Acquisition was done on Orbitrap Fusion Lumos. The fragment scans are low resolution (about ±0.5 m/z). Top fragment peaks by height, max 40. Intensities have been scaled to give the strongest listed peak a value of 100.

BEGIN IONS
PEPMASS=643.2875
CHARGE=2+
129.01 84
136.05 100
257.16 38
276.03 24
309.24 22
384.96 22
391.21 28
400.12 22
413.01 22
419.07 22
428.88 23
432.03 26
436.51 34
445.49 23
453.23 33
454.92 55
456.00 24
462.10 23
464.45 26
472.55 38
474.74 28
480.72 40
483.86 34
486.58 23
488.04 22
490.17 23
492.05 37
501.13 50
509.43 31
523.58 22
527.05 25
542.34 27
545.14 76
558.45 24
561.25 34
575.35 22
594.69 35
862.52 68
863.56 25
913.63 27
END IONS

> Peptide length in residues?
The peptide has 11 residues.

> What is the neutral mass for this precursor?
Mass (neutral) 1284.560 Da, computed as (m/z − 1.00728) × 2.

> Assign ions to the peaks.
129.01: y1-18
257.16: b2
276.03: y2
391.21: y3
432.03: y8^2+
492.05: y4
594.69: precursor-98^2+
862.52: y8
863.56: y8 isotope

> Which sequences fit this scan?
KKS(ph)PSEGTDEK
Reliability: 98%

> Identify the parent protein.
PH and SEC7 domain-containing protein 3 (Psd3, Q2PFD7), residues 735 to 745.